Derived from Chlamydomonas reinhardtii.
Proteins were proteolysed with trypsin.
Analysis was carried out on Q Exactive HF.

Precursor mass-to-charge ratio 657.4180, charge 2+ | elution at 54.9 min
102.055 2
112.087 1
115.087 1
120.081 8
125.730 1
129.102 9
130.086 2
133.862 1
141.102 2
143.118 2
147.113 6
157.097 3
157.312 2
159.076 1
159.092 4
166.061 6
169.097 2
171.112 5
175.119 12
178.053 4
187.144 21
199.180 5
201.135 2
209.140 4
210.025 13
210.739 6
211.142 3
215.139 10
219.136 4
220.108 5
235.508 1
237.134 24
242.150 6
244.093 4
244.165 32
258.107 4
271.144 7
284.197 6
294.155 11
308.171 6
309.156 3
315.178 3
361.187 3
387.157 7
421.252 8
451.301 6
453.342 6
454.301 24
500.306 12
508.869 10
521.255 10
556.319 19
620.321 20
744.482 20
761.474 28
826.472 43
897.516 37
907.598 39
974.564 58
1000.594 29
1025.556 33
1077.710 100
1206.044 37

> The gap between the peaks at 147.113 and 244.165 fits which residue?
For a gap of 97.052, the match is proline (P), with residue mass 97.053.

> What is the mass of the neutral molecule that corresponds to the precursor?
The calculation (m/z − 1.00728) × 2 returns 1312.821 Da.

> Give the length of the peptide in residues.
It contains 12 residues.

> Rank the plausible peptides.
1) VHGILVQLPLPK (almost certain, 99%)

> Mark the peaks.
[(1077.710, "y10"), (907.598, "y8"), (244.165, "y2"), (237.134, "b2"), (454.301, "y4"), (294.155, "b3"), (129.102, "y1-18"), (421.252, "HGIL internal"), (284.197, "GIL internal"), (147.113, "y1"), (308.171, "HGI internal"), (209.140, "a2"), (130.086, "y1-17")]

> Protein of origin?
Uncharacterized protein (CHLRE_17g698450v5, A0A2K3CNR2), residues 116 to 127 (other genes whose proteins hold it: 1).

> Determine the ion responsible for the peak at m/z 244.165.
The peak at m/z 244.165 belongs to y2, i.e. the last 2 residues (PK), charge 1+.

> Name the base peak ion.
The peak at m/z 1077.710 comes from y10, that is, the last 10 residues (GILVQLPLPK), charge 1+.

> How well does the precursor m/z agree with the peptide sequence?
-1.3 ppm, based on a calculated m/z of 657.4188.